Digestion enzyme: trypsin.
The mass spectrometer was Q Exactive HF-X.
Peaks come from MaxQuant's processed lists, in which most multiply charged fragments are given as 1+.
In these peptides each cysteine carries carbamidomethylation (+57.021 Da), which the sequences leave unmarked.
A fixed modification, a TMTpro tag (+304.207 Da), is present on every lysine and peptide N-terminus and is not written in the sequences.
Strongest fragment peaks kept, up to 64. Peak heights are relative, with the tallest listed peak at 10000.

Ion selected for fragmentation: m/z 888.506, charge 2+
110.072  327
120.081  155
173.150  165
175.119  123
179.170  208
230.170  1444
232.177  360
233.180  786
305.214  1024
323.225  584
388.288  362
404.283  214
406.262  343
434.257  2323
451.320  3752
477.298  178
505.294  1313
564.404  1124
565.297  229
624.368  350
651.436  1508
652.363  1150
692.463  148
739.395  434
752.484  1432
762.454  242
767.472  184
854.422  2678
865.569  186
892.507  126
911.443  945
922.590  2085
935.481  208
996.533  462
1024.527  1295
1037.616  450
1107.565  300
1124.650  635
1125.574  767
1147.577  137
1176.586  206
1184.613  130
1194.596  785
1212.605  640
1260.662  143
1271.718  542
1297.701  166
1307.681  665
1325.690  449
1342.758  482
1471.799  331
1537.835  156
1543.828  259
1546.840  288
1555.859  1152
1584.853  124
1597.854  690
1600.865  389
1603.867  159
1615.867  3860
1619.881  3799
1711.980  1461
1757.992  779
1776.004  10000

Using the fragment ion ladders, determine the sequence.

The neutral mass is 1774.997 Da for the 2+ precursor at m/z 888.506.

y ions: C-terminus first, starting mass water plus a proton (19.018):
y1 451.320: +432.302 = K(+304.21)
y2 564.404: +113.084 = L/I
y3 651.436: +87.032 = S
y4 752.484: +101.048 = T
y5 865.569: +113.085 = L/I
y6 922.590: +57.021 = G
y7 1037.616: +115.026 = D
y8 1124.650: +87.034 = S
y9 1271.718: +147.068 = F
y10 1342.758: +71.040 = A
Gap from the last y ion to MH+: 433.25 = E with the terminal +304.21

b ladder from the N-terminus, baseline proton = 1.007:
b1 434.257: +433.250 = E with the terminal +304.21
b2 505.294: +71.037 = A
b3 652.363: +147.069 = F
b4 739.395: +87.032 = S
b5 854.422: +115.027 = D
b6 911.443: +57.021 = G
b7 1024.527: +113.084 = L/I
b8 1125.574: +101.047 = T
b9 1212.605: +87.031 = S
b10 1325.690: +113.085 = L/I
Remainder from the last b ion to MH+ minus water: 432.30 = K(+304.21)

Matched to EAFSDGLTSIK, 1774.996 Da calc. Caveat: nothing in these steps tells L from I.

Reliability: 99%
Ions assigned: precursor 1776.004, y1 451.320, b5 854.422, b1 434.257, y6 922.590, y3 651.436, y4 752.484, b2 505.294, b7 1024.527, b3 652.363, y2 564.404, whole tag 305.214, b6 911.443, b9-H2O 1194.596, b8 1125.574, b10-H2O 1307.681, b9 1212.605, y8 1124.650, y9 1271.718, y10 1342.758, a7 996.533, y7 1037.616, b10 1325.690, b4 739.395, a3 624.368, a1 406.262, b8-H2O 1107.565, y5 865.569, a2 477.298, a10 1297.701, Imm-F 120.081, a9 1184.613